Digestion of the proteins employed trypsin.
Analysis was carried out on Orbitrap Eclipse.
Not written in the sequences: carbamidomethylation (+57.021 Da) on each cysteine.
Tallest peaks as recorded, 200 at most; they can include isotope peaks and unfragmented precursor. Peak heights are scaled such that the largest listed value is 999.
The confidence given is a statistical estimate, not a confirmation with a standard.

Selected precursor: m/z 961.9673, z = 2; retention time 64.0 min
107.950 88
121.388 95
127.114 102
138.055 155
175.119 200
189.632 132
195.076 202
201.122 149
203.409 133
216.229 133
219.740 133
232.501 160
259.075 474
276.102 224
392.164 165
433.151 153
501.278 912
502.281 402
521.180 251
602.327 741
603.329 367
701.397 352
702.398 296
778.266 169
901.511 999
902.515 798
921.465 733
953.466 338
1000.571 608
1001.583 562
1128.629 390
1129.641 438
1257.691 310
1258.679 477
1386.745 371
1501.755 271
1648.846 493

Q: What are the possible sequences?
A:
1) QM(ox)FDQEQVSLVTPAASR | very strong

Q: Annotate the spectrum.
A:
| m/z | ion |
|---|---|
| 175.119 | y1 |
| 201.122 | SL internal |
| 259.075 | b2-17 |
| 276.102 | b2 |
| 501.278 | y5 |
| 502.281 | y5 M+1 |
| 521.180 | b4-17 |
| 602.327 | y6 |
| 603.329 | y6 M+1 |
| 701.397 | y7 |
| 702.398 | y7 M+1 |
| 778.266 | b6-17 |
| 901.511 | y9 |
| 902.515 | y9 M+1 |
| 953.466 | precursor-17^2 |
| 1000.571 | y10 |
| 1001.583 | y10 M+1 |
| 1128.629 | y11 |
| 1129.641 | y11 M+1 |
| 1257.691 | y12 |

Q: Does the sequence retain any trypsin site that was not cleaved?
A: None present.

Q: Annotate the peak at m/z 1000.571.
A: Assignment for m/z 1000.571: y10, i.e. the last 10 residues (VSLVTPAASR), charge 1+.